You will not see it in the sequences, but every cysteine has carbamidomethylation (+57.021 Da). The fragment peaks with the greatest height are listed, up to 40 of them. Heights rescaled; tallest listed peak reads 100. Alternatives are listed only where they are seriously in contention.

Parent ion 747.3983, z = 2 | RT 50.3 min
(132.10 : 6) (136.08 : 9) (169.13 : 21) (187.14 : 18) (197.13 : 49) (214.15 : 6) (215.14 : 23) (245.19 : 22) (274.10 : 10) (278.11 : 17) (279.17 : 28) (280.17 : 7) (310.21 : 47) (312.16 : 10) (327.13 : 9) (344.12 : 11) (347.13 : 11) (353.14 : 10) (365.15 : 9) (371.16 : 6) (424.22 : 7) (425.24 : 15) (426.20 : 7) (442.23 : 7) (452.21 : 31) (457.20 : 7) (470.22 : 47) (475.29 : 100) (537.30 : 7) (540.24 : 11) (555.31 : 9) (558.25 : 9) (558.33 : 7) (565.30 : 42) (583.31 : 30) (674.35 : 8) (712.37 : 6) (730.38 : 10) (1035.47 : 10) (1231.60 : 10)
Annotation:
m/z 132.10: y1
m/z 245.19: y2
m/z 278.11: b2
m/z 365.15: b3
m/z 1035.47: b9
m/z 347.13: b3-H2O
m/z 674.35: b6-H2O
m/z 1231.60: b11-H2O
m/z 136.08: immonium Y
Matches:
* YNSLTINNDITLL (0.90)
Modifications: none | Monoisotopic mass: 1492.7773 Da | Error: +3.2 ppm | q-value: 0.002 | Peptide ends: one end was not made by the enzyme

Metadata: Source organism: Homo sapiens. The sample: strain: HEK293; material: immunoprecipitated FLAG-DVL3 gel band from cells; genotype: FLAG-DVL3 overexpression; extract: in-gel trypsin/chymotrypsin digest, unenriched; method: nanoLC-MS/MS DDA HCD, 65 min gradient. Peptides were generated by digestion with trypsin. Fragmentation = HCD.